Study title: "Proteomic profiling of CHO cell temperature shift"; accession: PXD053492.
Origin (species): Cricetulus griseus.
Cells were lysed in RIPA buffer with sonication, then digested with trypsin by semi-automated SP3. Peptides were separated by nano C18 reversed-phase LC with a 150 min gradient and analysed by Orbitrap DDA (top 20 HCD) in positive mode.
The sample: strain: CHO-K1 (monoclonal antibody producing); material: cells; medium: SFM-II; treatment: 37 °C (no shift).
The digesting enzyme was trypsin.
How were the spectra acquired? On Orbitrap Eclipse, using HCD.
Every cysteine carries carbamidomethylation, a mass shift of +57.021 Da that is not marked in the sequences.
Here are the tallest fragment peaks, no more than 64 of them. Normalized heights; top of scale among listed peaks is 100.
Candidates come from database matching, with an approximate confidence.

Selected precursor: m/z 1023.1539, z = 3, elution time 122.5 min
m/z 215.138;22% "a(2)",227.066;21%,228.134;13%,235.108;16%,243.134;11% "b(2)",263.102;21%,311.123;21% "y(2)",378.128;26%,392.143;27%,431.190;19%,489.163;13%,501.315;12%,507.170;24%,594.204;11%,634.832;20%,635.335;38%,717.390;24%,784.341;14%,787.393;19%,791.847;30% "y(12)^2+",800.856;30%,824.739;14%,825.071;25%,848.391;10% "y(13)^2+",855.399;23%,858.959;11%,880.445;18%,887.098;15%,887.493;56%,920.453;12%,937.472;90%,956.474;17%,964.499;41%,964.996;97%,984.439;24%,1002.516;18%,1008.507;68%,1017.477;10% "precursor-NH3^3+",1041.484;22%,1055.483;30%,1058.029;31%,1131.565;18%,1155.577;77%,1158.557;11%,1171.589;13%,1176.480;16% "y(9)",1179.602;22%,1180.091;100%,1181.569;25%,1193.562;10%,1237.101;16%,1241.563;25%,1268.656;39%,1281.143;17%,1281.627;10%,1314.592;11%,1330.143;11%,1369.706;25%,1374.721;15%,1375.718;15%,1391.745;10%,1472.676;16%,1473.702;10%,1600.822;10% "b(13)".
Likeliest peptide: EISLWFKPEELIDYKPCAHDWVYE [highly likely]
Molecular formula: C145H203N31O41S
Calculated monoisotopic mass: 3066.4473 Da
Precursor mass error: -2.4 ppm
Matched intensity: 8%
Bond coverage: 6 of 23
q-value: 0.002
Measured neutral mass: 3066.440 Da